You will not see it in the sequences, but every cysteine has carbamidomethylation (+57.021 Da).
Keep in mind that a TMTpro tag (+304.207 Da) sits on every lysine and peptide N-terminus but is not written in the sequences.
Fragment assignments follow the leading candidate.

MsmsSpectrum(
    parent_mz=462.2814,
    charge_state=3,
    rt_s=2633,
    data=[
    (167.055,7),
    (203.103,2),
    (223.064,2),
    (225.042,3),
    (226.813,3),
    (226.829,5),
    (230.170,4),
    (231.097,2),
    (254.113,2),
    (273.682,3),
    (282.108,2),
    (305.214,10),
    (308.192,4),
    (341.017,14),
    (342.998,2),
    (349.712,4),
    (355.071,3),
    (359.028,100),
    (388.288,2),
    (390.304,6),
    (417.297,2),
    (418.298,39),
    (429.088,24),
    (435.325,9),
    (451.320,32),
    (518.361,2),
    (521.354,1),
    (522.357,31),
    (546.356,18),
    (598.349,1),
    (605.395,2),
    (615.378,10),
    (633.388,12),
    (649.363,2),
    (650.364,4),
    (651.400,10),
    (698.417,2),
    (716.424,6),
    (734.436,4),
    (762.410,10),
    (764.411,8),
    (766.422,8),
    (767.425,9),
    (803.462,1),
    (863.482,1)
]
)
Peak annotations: {"451.320": "y1 +K", "522.357": "y2 +A", "651.400": "y3 +E", "418.298": "b1 +L", "546.356": "b2 +Q", "633.388": "b3 +S", "734.436": "b4 +T", "863.482": "b5 +E", "615.378": "b3-H2O", "716.424": "b4-H2O", "390.304": "a1", "518.361": "a2", "605.395": "a3", "203.103": "internal-TE-CO", "231.097": "internal-TE", "305.214": "intact tag"}
Top candidate: LQSTEAK, probability 0.99
Mods: only the fixed ones
Calculated mass: 1383.8219 Da
Precursor mass error: +0.4 ppm
Share of listed intensity explained: 44%
Bonds covered: 6 of 6
Protein: Bdellovibrio beta-sandwich domain-containing protein (Bd1859, Q6MLZ4)
Observed mass: 1383.822 Da
Order not fixed by the main ion series: none

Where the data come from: Derived from Bdellovibrio bacteriovorus HD100. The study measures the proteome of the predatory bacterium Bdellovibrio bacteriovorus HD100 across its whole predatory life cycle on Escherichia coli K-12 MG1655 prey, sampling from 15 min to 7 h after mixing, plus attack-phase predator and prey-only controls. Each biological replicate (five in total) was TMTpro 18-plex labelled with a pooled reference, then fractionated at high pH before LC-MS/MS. Sample details: strain: HD100 and K-12 MG1655; material: cell pellet; genotype: wild type; medium: Ca/HEPES buffer. Proteins were proteolysed with trypsin. The mass spectrometer used for acquisition was Orbitrap Fusion Lumos.